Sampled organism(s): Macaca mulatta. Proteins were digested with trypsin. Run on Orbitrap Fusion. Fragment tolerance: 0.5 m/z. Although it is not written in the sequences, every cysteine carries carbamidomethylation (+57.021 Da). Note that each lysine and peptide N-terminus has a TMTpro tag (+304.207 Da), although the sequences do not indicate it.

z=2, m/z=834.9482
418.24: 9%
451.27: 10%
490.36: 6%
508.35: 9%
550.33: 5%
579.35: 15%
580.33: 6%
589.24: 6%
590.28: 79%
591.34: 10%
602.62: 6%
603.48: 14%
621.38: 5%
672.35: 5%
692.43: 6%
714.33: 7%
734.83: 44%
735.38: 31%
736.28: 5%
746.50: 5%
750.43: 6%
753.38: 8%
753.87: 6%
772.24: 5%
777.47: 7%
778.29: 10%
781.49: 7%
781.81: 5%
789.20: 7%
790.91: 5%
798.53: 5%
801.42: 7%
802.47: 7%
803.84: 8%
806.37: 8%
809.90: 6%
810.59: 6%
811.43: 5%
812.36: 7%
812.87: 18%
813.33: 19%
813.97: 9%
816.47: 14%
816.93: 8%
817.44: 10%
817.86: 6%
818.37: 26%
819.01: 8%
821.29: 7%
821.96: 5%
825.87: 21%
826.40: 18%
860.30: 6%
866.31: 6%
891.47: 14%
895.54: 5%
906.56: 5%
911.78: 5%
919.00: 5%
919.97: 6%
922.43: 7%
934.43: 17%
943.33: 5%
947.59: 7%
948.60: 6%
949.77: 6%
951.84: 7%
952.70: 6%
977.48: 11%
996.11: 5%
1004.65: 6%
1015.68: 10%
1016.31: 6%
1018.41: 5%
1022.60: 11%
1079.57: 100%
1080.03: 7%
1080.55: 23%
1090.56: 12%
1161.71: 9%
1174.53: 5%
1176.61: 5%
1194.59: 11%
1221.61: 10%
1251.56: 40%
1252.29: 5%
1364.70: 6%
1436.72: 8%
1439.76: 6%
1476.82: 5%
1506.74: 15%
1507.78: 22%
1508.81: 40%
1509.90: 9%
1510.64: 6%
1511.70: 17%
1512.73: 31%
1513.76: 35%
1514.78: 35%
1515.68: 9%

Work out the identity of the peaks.
735.38 [y7] | 891.47 [y9 +GV] | 1022.60 [y10 +M] | 1079.57 [y11 +G] | 1194.59 [y12 +D] | 1251.56 [y13 +G] | 418.24 [b1 +L] | 590.28 [b3 +GD] | 778.29 [b5 +GM] | 934.43 [b7 +GV] | 1221.61 [b10 +STV] | 816.47 [y8-H2O] | 1176.61 [y12-H2O] | 818.37 [b6-NH3] | 1476.82 [b13-H2O] | 750.43 [a5] | 825.87 [precursor-H2O 2+] | 591.34 [b3 M+1] | 736.28 [y7 M+1]

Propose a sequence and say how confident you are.
LGDGMGVSTVTATR
Assignment confidence: 99%

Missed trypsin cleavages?
None.

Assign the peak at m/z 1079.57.
The peak at m/z 1079.57 is the ion y11, which here means the last 11 residues (GMGVSTVTATR), charge 1+.